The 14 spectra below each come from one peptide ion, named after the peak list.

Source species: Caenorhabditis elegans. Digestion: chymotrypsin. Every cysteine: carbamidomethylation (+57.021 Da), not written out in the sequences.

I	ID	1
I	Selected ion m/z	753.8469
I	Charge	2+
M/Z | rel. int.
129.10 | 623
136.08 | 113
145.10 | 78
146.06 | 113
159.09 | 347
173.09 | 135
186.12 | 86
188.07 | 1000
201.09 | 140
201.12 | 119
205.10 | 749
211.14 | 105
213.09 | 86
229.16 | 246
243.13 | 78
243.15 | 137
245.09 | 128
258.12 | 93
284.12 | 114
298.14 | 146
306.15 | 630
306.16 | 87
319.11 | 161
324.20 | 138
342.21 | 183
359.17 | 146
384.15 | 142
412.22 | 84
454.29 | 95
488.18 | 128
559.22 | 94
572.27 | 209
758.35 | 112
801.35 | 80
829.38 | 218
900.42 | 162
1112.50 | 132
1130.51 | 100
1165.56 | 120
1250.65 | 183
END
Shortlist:
1. GGKVDDWAAETATW, 99%
Explained peaks: [(205.10, "y1"), (306.15, "y2"), (243.15, "b3"), (342.21, "b4"), (572.27, "b6"), (758.35, "b7"), (829.38, "b8"), (900.42, "b9"), (1130.51, "b11"), (359.17, "y3-H2O"), (324.20, "b4-H2O"), (1112.50, "b11-H2O"), (145.10, "internal-TA-CO"), (173.09, "internal-TA"), (186.12, "internal-GK"), (201.09, "internal-AE"), (258.12, "internal-WA"), (488.18, "internal-DDWA"), (159.09, "immonium W")]

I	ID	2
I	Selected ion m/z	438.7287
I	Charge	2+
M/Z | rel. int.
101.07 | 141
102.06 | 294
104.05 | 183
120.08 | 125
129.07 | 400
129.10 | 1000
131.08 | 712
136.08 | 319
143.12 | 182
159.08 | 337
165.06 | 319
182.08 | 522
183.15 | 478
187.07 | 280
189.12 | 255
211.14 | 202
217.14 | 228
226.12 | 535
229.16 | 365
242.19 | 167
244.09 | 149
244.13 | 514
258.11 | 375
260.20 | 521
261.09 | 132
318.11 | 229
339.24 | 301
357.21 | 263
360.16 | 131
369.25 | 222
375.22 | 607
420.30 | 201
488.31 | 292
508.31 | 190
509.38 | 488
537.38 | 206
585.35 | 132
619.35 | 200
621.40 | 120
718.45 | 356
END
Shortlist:
1. AGEMIDKL, 99%
Explained peaks: [(260.20, "y2"), (375.22, "y3"), (488.31, "y4"), (619.35, "y5"), (129.07, "b2"), (258.11, "b3"), (242.19, "y2-H2O"), (357.21, "y3-H2O"), (101.07, "a2"), (318.11, "internal-GEM"), (360.16, "internal-MID"), (102.06, "immonium E"), (104.05, "immonium M")]

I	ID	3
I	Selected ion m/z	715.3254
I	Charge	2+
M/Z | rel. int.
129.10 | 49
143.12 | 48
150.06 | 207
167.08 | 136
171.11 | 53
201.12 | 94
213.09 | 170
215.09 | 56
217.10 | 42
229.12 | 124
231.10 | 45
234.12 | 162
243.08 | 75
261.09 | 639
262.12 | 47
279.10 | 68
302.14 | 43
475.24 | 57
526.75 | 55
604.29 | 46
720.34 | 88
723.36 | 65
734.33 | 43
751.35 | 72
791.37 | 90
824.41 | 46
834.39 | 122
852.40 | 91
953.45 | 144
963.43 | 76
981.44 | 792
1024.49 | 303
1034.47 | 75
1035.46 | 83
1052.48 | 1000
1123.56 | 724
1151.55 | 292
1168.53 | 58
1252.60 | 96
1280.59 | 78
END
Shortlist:
1. NFGREFTEAVEM, 99%
Explained peaks: [(150.06, "y1"), (279.10, "y2"), (1168.53, "y10"), (262.12, "b2"), (475.24, "b4"), (604.29, "b5"), (751.35, "b6"), (852.40, "b7"), (981.44, "b8"), (1052.48, "b9"), (526.75, "b9++"), (1151.55, "b10"), (1280.59, "b11"), (261.09, "y2-H2O"), (734.33, "b6-NH3"), (834.39, "b7-H2O"), (963.43, "b8-H2O"), (1034.47, "b9-H2O"), (1035.46, "b9-NH3"), (234.12, "a2"), (723.36, "a6"), (824.41, "a7"), (953.45, "a8"), (1024.49, "a9"), (1123.56, "a10"), (1252.60, "a11"), (143.12, "internal-AV-CO"), (171.11, "internal-AV"), (201.12, "internal-VE-CO"), (213.09, "internal-TE-H2O"), (229.12, "internal-VE"), (231.10, "internal-TE"), (302.14, "internal-TEA")]

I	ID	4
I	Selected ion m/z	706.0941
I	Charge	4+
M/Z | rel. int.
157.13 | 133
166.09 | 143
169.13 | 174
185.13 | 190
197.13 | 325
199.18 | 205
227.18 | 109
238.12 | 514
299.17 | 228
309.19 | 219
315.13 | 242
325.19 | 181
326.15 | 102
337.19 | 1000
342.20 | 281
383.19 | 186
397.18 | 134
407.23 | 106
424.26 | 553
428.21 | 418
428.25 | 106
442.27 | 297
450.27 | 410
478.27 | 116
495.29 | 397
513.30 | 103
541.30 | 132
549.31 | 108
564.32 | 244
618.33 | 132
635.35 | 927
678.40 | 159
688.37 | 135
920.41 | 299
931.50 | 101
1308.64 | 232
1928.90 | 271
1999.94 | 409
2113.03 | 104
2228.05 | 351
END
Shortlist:
1. AIESVHDDKDVVPHEEQALDVDTIF, 90%
Explained peaks: [(166.09, "y1"), (185.13, "b2"), (1308.64, "b12"), (1928.90, "b17"), (1999.94, "b18"), (2113.03, "b19"), (2228.05, "b20"), (383.19, "b4-H2O"), (157.13, "a2")]

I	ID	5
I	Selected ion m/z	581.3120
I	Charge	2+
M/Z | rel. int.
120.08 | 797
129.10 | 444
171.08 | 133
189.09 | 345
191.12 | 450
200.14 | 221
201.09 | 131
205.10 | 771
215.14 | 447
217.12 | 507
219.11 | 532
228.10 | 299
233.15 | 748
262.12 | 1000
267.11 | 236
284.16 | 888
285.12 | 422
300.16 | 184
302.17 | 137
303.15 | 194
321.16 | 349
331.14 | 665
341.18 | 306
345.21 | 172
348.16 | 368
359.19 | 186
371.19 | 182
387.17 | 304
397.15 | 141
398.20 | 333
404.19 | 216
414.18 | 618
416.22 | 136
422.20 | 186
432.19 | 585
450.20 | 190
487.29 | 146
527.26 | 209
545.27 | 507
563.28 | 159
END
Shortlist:
1. FAEVEVAAKPT, 85%
Explained peaks: [(217.12, "y2"), (345.21, "y3"), (487.29, "y5"), (219.11, "b2"), (348.16, "b3"), (191.12, "a2"), (300.16, "internal-AEV"), (371.19, "internal-EVAA"), (120.08, "immonium F")]

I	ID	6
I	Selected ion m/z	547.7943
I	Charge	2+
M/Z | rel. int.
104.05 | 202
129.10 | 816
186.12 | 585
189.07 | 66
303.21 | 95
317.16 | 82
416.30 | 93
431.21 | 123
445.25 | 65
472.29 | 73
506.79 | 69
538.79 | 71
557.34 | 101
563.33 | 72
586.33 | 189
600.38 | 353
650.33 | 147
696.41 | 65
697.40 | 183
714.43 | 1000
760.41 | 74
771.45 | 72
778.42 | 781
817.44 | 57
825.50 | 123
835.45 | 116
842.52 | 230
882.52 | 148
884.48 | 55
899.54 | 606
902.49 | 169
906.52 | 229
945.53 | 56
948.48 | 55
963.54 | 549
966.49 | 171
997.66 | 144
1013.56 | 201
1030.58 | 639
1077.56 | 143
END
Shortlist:
1. MGKNTM(ox)IRK, 99%
Explained peaks: [(303.21, "y2"), (416.30, "y3"), (563.33, "y4"), (778.42, "y6"), (906.52, "y7"), (963.54, "y8"), (189.07, "b2"), (317.16, "b3"), (431.21, "b4"), (948.48, "b8"), (129.10, "y1-H2O"), (600.38, "y5-CH4SO"), (714.43, "y6-CH4SO"), (760.41, "y6-H2O"), (842.52, "y7-CH4SO"), (445.25, "y7-NH3++"), (899.54, "y8-CH4SO"), (945.53, "y8-H2O"), (884.48, "b8-CH4SO"), (538.79, "precursor-H2O++"), (104.05, "immonium M")]

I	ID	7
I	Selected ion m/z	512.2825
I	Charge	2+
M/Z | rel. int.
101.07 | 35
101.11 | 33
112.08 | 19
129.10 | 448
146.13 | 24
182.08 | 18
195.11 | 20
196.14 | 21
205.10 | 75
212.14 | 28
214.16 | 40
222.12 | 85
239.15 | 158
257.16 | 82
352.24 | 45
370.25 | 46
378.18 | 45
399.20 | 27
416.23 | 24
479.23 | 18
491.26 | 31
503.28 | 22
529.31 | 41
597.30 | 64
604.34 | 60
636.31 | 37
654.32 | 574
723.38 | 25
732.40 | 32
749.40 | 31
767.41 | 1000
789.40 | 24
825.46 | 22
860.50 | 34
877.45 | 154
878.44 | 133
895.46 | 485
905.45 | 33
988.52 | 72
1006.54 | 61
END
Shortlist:
1. KQLGTTRGY, 99%
Explained peaks: [(182.08, "y1"), (597.30, "y5"), (654.32, "y6"), (767.41, "y7"), (895.46, "y8"), (257.16, "b2"), (370.25, "b3"), (378.18, "y3-NH3"), (479.23, "y4-NH3"), (636.31, "y6-H2O"), (749.40, "y7-H2O"), (877.45, "y8-H2O"), (878.44, "y8-NH3"), (239.15, "b2-H2O"), (352.24, "b3-H2O"), (825.46, "b8-NH3"), (101.11, "a1"), (503.28, "precursor-H2O++"), (416.23, "internal-GTTR"), (101.07, "immonium Q")]

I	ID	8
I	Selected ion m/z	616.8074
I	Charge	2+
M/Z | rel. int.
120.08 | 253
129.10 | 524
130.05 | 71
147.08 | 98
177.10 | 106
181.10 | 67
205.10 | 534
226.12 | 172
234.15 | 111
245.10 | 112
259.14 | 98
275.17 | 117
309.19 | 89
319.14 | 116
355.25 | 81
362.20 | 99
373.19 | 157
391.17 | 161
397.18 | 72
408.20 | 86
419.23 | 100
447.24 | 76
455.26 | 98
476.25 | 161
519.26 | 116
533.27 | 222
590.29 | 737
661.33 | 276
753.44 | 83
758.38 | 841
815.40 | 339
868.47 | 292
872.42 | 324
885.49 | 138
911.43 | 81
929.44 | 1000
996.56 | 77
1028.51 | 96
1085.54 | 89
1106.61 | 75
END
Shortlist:
1. FGVGGGPAGGGGGASK, 99%
Explained peaks: [(234.15, "y2"), (362.20, "y4"), (419.23, "y5"), (476.25, "y6"), (533.27, "y7"), (590.29, "y8"), (661.33, "y9"), (758.38, "y10"), (815.40, "y11"), (408.20, "y11++"), (872.42, "y12"), (929.44, "y13"), (1028.51, "y14"), (1085.54, "y15"), (205.10, "b2"), (129.10, "y1-H2O"), (911.43, "y13-H2O"), (177.10, "a2"), (226.12, "internal-GPA"), (397.18, "internal-PAGGGG"), (120.08, "immonium F")]

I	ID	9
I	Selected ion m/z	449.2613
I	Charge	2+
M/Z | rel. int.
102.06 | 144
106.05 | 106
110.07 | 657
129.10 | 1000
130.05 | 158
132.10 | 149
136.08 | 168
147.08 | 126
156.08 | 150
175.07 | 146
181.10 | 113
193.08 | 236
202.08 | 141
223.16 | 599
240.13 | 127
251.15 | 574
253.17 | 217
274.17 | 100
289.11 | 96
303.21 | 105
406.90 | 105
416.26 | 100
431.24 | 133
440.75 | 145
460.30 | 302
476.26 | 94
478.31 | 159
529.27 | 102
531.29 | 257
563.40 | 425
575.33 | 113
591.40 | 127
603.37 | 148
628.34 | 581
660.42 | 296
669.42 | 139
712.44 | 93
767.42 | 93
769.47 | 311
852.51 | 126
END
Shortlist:
1. HIKVINSS, 99%
Explained peaks: [(106.05, "y1"), (193.08, "y2"), (251.15, "b2"), (478.31, "b4"), (591.40, "b5"), (175.07, "y2-H2O"), (289.11, "y3-H2O"), (460.30, "b4-H2O"), (223.16, "a2"), (563.40, "a5"), (440.75, "precursor-NH3++"), (110.07, "immonium H")]

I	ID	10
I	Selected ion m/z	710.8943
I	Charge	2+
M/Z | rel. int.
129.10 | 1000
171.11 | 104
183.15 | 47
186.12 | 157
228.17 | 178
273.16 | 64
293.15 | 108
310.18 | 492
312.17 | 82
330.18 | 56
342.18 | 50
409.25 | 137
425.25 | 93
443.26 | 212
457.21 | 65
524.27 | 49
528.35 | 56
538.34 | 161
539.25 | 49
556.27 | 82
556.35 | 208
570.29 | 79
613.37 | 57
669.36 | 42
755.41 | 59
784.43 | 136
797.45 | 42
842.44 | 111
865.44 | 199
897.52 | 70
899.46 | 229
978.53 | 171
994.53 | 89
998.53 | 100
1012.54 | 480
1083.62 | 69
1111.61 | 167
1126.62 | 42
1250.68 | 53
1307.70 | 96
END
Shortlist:
1. IGSGKLGGNLDVKY, 99%
Explained peaks: [(310.18, "y2"), (409.25, "y3"), (524.27, "y4"), (865.44, "y8"), (978.53, "y9"), (1250.68, "y12"), (1307.70, "y13"), (171.11, "b2"), (443.26, "b5"), (556.35, "b6"), (613.37, "b7"), (784.43, "b9"), (897.52, "b10"), (1012.54, "b11"), (1111.61, "b12"), (293.15, "y2-NH3"), (425.25, "b5-H2O"), (538.34, "b6-H2O"), (994.53, "b11-H2O"), (528.35, "a6"), (1083.62, "a12"), (186.12, "internal-GK"), (228.17, "internal-VK"), (273.16, "internal-SGK"), (330.18, "internal-GSGK"), (342.18, "internal-LGGN")]

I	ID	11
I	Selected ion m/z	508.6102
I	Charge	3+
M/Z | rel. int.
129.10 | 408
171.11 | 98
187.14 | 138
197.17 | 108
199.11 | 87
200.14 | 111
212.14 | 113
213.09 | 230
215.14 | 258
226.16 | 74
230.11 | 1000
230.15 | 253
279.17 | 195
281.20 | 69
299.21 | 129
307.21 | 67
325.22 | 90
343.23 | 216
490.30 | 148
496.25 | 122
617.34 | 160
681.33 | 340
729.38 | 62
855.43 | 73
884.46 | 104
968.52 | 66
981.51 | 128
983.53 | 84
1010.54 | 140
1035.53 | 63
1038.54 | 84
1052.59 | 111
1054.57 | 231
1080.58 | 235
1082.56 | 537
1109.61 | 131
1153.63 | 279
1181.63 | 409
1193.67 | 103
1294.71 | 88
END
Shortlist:
1. TPKDELGRNAVLPN, 90%
Explained peaks: [(230.11, "y2"), (199.11, "b2"), (1082.56, "b10"), (1181.63, "b11"), (1294.71, "b12"), (213.09, "y2-NH3"), (171.11, "a2"), (299.21, "a3"), (1054.57, "a10"), (1153.63, "a11")]

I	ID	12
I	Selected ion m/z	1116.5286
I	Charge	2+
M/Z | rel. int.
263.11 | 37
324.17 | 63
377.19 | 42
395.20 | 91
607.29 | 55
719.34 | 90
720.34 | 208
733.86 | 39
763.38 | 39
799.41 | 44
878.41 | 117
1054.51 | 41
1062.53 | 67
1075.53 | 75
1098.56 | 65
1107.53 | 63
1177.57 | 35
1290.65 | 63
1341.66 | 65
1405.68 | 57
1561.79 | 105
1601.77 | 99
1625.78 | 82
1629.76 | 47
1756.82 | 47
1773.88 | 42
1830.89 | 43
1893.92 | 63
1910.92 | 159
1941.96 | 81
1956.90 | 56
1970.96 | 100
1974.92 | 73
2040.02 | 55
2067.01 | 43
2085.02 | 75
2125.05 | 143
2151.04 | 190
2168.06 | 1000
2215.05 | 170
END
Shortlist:
1. KEHPDRDLTNYPYPSRPM(ox), 98%
Explained peaks: [(263.11, "y2"), (1625.78, "y13"), (1974.92, "y16"), (395.20, "b3"), (607.29, "b5"), (763.38, "b6"), (878.41, "b7"), (733.86, "b12++"), (1629.76, "b13"), (2067.01, "b17"), (799.41, "y7-CH4SO"), (1177.57, "y10-CH4SO"), (1290.65, "y11-CH4SO"), (1405.68, "y12-CH4SO"), (1561.79, "y13-CH4SO"), (1910.92, "y16-CH4SO"), (1956.90, "y16-H2O"), (377.19, "b3-H2O"), (1075.53, "b9-NH3"), (1601.77, "a13"), (1107.53, "precursor-H2O++")]

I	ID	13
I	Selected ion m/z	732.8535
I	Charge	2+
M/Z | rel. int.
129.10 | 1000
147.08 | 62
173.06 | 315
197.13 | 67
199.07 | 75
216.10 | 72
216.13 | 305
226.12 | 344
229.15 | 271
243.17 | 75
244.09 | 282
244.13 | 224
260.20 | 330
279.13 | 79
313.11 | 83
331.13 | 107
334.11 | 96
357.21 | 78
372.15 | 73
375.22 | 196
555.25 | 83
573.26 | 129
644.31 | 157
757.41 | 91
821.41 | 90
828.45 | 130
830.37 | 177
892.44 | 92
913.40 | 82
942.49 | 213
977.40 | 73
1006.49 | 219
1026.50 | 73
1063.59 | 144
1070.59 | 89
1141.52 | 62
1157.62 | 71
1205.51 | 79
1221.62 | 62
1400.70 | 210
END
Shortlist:
1. DGASKNAGEM(ox)IDKL, 99%
Explained peaks: [(260.20, "y2"), (375.22, "y3"), (821.41, "y7"), (892.44, "y8"), (1006.49, "y9"), (1221.62, "y11"), (173.06, "b2"), (244.09, "b3"), (331.13, "b4"), (573.26, "b6"), (644.31, "b7"), (830.37, "b9"), (977.40, "b10"), (1205.51, "b12"), (243.17, "y2-NH3"), (357.21, "y3-H2O"), (757.41, "y7-CH4SO"), (828.45, "y8-CH4SO"), (942.49, "y9-CH4SO"), (1070.59, "y10-CH4SO"), (1157.62, "y11-CH4SO"), (313.11, "b4-H2O"), (555.25, "b6-H2O"), (913.40, "b10-CH4SO"), (1141.52, "b12-CH4SO"), (216.10, "a3"), (216.13, "internal-SK"), (244.13, "internal-DK"), (334.11, "internal-GEM(ox)"), (372.15, "internal-NAGE")]

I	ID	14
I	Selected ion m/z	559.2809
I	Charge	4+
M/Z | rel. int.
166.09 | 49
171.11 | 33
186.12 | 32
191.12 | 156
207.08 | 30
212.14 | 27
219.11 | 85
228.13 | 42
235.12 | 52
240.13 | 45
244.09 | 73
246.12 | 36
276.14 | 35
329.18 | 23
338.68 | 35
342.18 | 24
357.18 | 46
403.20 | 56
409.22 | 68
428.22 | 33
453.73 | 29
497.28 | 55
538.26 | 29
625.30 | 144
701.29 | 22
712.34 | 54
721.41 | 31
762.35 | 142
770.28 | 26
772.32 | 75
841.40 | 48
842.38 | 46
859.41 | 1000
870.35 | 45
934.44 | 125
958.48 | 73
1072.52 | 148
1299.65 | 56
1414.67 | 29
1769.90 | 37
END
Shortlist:
1. FAVM(ox)KGVADGGINVPHSESRF, 99%
Explained peaks: [(166.09, "y1"), (409.22, "y3"), (538.26, "y4"), (625.30, "y5"), (762.35, "y6"), (859.41, "y7"), (958.48, "y8"), (1072.52, "y9"), (1299.65, "y12"), (1414.67, "y13"), (1769.90, "y17"), (219.11, "b2"), (841.40, "y7-H2O"), (842.38, "y7-NH3"), (191.12, "a2"), (171.11, "internal-AV"), (186.12, "internal-KG"), (228.13, "internal-IN"), (235.12, "internal-PH"), (244.09, "internal-ADG"), (276.14, "internal-M(ox)K"), (342.18, "internal-GGIN")]